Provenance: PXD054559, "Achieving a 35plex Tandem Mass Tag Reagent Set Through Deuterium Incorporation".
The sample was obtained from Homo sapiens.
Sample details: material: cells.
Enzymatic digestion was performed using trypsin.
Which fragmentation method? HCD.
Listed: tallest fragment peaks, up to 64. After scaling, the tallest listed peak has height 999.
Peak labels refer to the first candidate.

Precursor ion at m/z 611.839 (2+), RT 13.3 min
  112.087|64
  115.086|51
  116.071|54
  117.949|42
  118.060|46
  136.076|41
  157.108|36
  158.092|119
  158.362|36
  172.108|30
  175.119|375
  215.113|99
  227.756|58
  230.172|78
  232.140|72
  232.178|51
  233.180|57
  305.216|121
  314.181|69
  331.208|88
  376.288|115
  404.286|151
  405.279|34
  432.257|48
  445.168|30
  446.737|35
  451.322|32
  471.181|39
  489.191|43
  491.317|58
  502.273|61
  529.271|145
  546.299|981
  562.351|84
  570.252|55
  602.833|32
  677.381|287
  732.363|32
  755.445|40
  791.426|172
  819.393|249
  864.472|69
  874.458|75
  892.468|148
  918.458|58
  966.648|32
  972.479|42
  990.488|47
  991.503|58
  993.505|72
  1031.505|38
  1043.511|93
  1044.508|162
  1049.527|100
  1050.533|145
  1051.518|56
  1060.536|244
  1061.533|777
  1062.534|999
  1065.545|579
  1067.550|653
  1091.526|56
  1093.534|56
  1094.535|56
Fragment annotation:
112.087 imm(R-NH3)
157.108 y1-H2O
158.092 y1-NH3
175.119 y1
215.113 y2-NH3
232.140 y2
305.216 whole tag
314.181 y3-NH3
331.208 y3
376.288 a1
404.286 b1
432.257 y4
491.317 b2
529.271 y5-NH3
546.299 y5
562.351 b3
602.833 precursor-H2O 2+
677.381 b4
732.363 y7
791.426 b5
819.393 y8
864.472 a6
874.458 b6-H2O
892.468 b6
Top hit: (+304.21)-VSADNTVGR
Confidence: 99%
Could also be: n/a
Elemental formula: C44[13C]7H88N14[15N]2O18; Bond coverage: 8 of 8; Neutral mass: 1221.663 Da